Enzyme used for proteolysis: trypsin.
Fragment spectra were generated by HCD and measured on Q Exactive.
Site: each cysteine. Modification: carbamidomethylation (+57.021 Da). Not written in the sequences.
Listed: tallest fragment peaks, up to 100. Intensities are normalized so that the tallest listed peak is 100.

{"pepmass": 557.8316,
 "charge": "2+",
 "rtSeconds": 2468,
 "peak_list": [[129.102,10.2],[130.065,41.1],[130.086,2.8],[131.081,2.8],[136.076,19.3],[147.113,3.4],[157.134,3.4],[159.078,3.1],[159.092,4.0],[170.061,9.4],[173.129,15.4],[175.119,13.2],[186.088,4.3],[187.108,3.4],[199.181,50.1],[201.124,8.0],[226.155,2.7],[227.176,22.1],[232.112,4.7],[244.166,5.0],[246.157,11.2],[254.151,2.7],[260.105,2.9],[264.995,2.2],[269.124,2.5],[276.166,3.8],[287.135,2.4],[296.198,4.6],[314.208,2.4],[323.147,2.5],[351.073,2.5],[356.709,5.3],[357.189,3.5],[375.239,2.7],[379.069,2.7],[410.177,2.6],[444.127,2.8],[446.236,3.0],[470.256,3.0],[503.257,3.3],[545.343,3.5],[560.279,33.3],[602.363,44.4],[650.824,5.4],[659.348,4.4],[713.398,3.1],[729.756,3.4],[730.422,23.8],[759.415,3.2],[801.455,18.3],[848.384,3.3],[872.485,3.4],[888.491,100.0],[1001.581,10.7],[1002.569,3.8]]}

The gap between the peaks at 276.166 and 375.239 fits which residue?
Peak-to-peak difference 99.073; matches valine (V), residue mass 99.068.

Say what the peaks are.
mz,ion
175.119,y1
276.166,y2
375.239,y3
545.343,y5
602.363,y6
730.422,y7
801.455,y8
888.491,y9
1001.581,y10
227.176,b2
314.208,b3
713.398,y7-NH3
356.709,y7-H2O 2+
296.198,b3-H2O
199.181,a2
131.081,int(SA-CO)
159.078,int(SA)
173.129,int(LS-CO)
186.088,int(QG)
201.124,int(LS)
269.124,int(SAQ-H2O)
287.135,int(SAQ)

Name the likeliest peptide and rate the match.
ILSAQGGLVTR - confident